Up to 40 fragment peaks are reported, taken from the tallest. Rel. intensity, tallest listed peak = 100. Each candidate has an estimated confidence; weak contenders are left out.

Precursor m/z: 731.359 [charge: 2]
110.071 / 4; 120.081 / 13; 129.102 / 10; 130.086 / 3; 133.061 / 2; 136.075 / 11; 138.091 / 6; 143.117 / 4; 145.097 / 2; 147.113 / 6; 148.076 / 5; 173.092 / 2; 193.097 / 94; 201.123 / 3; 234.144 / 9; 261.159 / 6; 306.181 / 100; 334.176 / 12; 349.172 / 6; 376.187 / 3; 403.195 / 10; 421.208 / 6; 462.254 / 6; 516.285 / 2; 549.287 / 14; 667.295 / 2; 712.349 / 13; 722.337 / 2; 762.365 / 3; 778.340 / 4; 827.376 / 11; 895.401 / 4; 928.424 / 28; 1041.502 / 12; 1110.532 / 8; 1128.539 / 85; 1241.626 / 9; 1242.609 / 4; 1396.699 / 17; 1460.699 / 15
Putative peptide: [Carbamidomethyl]-YLSLTDYSLDSK (80%); or something unlisted (20%)
Fragment annotation: {"y1-H2O+": 129.102, "y1-NH3+": 130.086, "Y immonium": 136.075, "y1+": 147.113, "a1+": 193.097, "internal-LS": 201.123, "y2+": 234.144, "a2+": 306.181, "b2+": 334.176, "y3+": 349.172, "b3-H2O+": 403.195, "b3+": 421.208, "y4+": 462.254, "b4-H2O+": 516.285, "y5+": 549.287, "y6+": 712.349, "y7+": 827.376, "y8+": 928.424, "y9+": 1041.502, "y10-H2O+": 1110.532, "y10+": 1128.539, "y11+": 1241.626}

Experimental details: This one is from Flavobacterium johnsoniae. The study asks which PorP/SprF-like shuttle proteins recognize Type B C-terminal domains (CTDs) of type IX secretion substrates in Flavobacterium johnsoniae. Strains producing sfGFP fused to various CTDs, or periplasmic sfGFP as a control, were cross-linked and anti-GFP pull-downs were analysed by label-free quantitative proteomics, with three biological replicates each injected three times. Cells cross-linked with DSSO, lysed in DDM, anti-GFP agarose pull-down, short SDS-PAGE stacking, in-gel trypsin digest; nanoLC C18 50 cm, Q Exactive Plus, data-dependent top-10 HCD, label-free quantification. Experimental condition: strain: CJ1827 (streptomycin-resistant derivative of ATCC 17061); material: cell lysate; medium: Casitone Yeast Extract (CYE); extract: anti-GFP co-immunoprecipitation after DSSO cross-linking. Proteins were subjected to digestion with trypsin. The spectra were recorded on Q Exactive Plus. Charge deconvolution was applied to those fragments whose charge was readable.